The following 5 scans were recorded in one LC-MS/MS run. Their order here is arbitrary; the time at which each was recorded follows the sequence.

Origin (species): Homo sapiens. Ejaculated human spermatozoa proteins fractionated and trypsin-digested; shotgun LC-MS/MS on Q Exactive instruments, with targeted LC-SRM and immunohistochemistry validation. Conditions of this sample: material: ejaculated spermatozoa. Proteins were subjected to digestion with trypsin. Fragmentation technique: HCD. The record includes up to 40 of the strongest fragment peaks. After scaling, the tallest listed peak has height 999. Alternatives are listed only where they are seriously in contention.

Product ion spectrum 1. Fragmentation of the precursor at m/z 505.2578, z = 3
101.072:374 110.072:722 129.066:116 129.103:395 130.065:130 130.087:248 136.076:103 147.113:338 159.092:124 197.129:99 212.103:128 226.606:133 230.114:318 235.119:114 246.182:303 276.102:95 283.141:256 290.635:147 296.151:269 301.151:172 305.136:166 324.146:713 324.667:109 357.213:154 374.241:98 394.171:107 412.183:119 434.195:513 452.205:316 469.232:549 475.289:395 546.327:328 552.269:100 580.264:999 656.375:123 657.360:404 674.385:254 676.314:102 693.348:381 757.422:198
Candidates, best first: {"HWQQLM(+15.99)QATQVK": 0.99}
Peak identities:
y1 +K: 147.113
y2 +V: 246.182
y3 +Q: 374.241
y4 +T: 475.289
y5 +A: 546.327
y6 +Q: 674.385
b2 +HW: 324.146
b3 +Q: 452.205
b3++: 226.606
b4 +Q: 580.264
b4++: 290.635
b5 +L: 693.348
y1-H2O: 129.103
y1-NH3: 130.087
y3-NH3: 357.213
y6-H2O: 656.375
y6-NH3: 657.360
y7-CH4SO: 757.422
b3-H2O: 434.195
b6-NH3++: 412.183
a2: 296.151
a4: 552.269
internal-TQ-H2O: 212.103
internal-TQ: 230.114
internal-M(+15.99)Q: 276.102
internal-QAT-H2O: 283.141
internal-QAT: 301.151
imm. Q: 101.072
imm. H: 110.072
imm. W: 159.092
RT (min): 22.4

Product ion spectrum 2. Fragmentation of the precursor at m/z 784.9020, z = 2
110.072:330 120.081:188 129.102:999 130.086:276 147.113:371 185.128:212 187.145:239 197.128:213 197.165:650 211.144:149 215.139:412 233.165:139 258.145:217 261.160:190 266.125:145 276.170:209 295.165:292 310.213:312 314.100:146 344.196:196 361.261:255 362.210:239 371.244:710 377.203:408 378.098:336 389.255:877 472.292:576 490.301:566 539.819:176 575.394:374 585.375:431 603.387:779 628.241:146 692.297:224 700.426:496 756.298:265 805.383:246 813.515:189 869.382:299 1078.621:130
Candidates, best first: {"DDM(+15.99)IHQLPLLTEK": 0.99}
Peak identities:
y1 +K: 147.113
y3 +TE: 377.203
y6 +PLL: 700.426
y7 +L: 813.515
y9 +HQ: 1078.621
y9++: 539.819
b3 +DDM(+15.99): 378.098
b5 +IH: 628.241
b6 +Q: 756.298
b7 +L: 869.382
y1-H2O: 129.102
y1-NH3: 130.086
y2-H2O: 258.145
b3-CH4SO: 314.100
b6-CH4SO: 692.297
b7-CH4SO: 805.383
imm. H: 110.072
RT (min): 37.2

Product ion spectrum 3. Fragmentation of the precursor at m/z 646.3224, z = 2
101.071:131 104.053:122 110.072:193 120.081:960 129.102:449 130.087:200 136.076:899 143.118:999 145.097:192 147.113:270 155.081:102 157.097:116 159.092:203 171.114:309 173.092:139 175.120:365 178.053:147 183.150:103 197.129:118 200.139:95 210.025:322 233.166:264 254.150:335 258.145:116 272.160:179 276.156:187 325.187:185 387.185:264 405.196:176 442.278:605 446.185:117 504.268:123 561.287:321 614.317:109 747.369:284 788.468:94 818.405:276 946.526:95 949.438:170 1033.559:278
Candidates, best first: {"GITAMAWGVEEK": 0.99}
Peak identities:
y1 +K: 147.113
y2 +E: 276.156
y3 +E: 405.196
y4 +V: 504.268
y5 +G: 561.287
y6 +W: 747.369
y7 +A: 818.405
y8 +M: 949.438
b2 +GI: 171.114
b3 +T: 272.160
y1-H2O: 129.102
y1-NH3: 130.087
y2-H2O: 258.145
y3-H2O: 387.185
b3-H2O: 254.150
b4-H2O: 325.187
a2: 143.118
internal-TA-CO: 145.097
internal-TA-H2O: 155.081
internal-GV: 157.097
internal-TA: 173.092
internal-MAWG: 446.185
imm. M: 104.053
imm. W: 159.092
RT (min): 38.3

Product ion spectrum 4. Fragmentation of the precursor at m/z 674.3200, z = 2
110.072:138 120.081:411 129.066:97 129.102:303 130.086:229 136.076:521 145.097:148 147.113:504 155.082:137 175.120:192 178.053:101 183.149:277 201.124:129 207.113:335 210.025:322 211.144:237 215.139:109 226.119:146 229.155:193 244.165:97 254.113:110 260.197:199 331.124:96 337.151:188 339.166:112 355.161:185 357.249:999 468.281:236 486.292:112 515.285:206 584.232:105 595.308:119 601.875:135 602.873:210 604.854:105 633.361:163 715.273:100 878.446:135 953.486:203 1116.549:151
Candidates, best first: {"(-17.03)-QAATDNMFEPLK": 0.90}
Peak identities:
y1 +K: 147.113
y2 +L: 260.197
y3 +P: 357.249
y4 +E: 486.292
y5 +F: 633.361
y7 +NM: 878.446
b3 +(-17.03)-QAA: 254.113
b4 +T: 355.161
b6 +DN: 584.232
b7 +M: 715.273
y1-H2O: 129.102
y1-NH3: 130.086
y4-H2O: 468.281
b4-H2O: 337.151
a2: 155.082
a3: 226.119
internal-PL-CO: 183.149
internal-PL: 211.144
internal-TDN: 331.124
imm. F: 120.081
RT (min): 46.0

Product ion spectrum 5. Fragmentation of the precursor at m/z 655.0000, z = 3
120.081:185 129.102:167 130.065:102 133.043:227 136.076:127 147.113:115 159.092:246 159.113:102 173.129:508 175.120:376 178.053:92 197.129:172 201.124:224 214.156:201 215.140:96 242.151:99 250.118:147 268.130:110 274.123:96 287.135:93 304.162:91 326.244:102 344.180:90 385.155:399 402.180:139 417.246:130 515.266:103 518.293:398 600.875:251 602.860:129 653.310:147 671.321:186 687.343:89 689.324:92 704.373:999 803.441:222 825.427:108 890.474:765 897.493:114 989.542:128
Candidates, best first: {"QLC(+57.02)LSSPSTVSVWTIER": 0.90}
Peak identities:
y1 +R: 175.120
y2 +E: 304.162
y3 +I: 417.246
y4 +T: 518.293
y5 +W: 704.373
y6 +V: 803.441
y7 +S: 890.474
y8 +V: 989.542
b2 +QL: 242.151
b3 +C(+57.02): 402.180
b4 +L: 515.266
b6 +SS: 689.324
y2-NH3: 287.135
y5-NH3: 687.343
y5-NH3++: 344.180
b3-NH3: 385.155
b6-H2O: 671.321
a2: 214.156
internal-LS-CO: 173.129
internal-TI-H2O: 197.129
internal-LS: 201.124
internal-TI: 215.140
internal-LC(+57.02): 274.123
imm. C(cam): 133.043
imm. W: 159.092
RT (min): 48.2